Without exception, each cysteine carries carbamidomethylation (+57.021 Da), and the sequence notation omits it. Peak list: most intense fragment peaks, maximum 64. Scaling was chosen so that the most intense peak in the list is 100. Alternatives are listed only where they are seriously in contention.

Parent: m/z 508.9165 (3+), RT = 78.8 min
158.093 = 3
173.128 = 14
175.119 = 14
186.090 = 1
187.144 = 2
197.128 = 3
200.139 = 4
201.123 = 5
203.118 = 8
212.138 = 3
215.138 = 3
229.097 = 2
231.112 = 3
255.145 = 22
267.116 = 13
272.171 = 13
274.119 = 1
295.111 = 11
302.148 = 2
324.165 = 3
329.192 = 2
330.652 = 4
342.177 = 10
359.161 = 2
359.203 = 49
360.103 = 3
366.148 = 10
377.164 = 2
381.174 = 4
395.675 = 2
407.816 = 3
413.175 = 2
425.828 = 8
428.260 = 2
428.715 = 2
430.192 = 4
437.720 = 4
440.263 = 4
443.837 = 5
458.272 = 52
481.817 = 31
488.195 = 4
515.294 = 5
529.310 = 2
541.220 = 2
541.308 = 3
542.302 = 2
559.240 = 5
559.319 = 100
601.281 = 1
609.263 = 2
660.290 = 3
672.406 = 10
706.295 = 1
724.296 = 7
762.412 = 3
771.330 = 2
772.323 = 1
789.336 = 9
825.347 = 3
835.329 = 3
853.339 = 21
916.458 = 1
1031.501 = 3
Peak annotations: [(175.12, "y1 +R"), (272.17, "y2 +P"), (359.20, "y3 +S"), (458.27, "y4 +V"), (559.32, "y5 +T"), (672.41, "y6 +I"), (1031.50, "y9 +DN[Deamidated]E"), (295.11, "b2 +M[Oxidation]F"), (366.15, "b3 +A"), (724.30, "b6 +KDN[Deamidated]"), (853.34, "b7 +E"), (158.09, "y1-NH3"), (255.15, "y2-NH3"), (342.18, "y3-NH3"), (440.26, "y4-H2O"), (541.31, "y5-H2O"), (231.11, "b2-CH4SO"), (302.15, "b3-CH4SO"), (789.34, "b7-CH4SO"), (835.33, "b7-H2O"), (267.12, "a2"), (825.35, "a7"), (173.13, "int TV-CO"), (187.14, "int IT-CO"), (197.13, "int IT-H2O"), (200.14, "int AK"), (201.12, "int TV"), (215.14, "int IT"), (360.10, "int DN[Deamidated]E"), (430.19, "int AKDN[Deamidated]"), (488.20, "int KDN[Deamidated]E")]
Best match: M[Oxidation]FAKDN[Deamidated]EITVSPR
Match confidence: 0.99
Other candidates: nothing close
Modified residues: oxidation on M1 and deamidation on N6
Theoretical neutral mass: 1523.7290 Da
Mass error: -0.9 ppm

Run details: Proteins were subjected to digestion with trypsin. These spectra were measured on Q Exactive HF.